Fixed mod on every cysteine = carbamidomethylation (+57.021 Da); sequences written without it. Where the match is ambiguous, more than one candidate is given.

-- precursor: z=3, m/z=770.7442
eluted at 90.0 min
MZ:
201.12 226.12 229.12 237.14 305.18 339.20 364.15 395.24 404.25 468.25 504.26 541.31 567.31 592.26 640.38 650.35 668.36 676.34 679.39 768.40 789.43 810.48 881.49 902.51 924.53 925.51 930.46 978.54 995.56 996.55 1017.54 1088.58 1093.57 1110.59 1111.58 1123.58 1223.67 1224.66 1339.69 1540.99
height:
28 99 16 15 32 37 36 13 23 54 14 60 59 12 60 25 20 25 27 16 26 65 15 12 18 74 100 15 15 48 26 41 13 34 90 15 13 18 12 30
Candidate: SPTVFHVIQNVADILTAHGYK (highly likely)
Chemical formula: C106H164N28O30; Precursor mass error: -2.6 ppm; Explained intensity: 14%; Cleavages seen: 9 of 20; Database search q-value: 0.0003; Source protein: M18 family aminopeptidase (apeB, A0A0B7GVI8)
Fragment matches: [(504.26, "y(4)"), (676.34, "y(6) +TA"), (789.43, "y(7) +L"), (902.51, "y(8) +I"), (1017.54, "y(9) +D"), (1088.58, "y(10) +A"), (768.40, "b(7)"), (881.49, "b(8) +I"), (1123.58, "b(10) +QN")]
Likely also present: GVPQIEVTFDIDANGIVHVSAK (3+, m/z 770.41): y(3) 305.18, y(4) 404.25, y(5) 541.31, y(6) 640.38, y(8) 810.48, y(9) 924.53, y(10) 995.56, y(11) 1110.59, y(12) 1223.67

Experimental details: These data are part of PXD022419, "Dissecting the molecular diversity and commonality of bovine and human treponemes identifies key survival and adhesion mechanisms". The proteins underwent trypsin digestion. For these measurements the instrument was Q Exactive.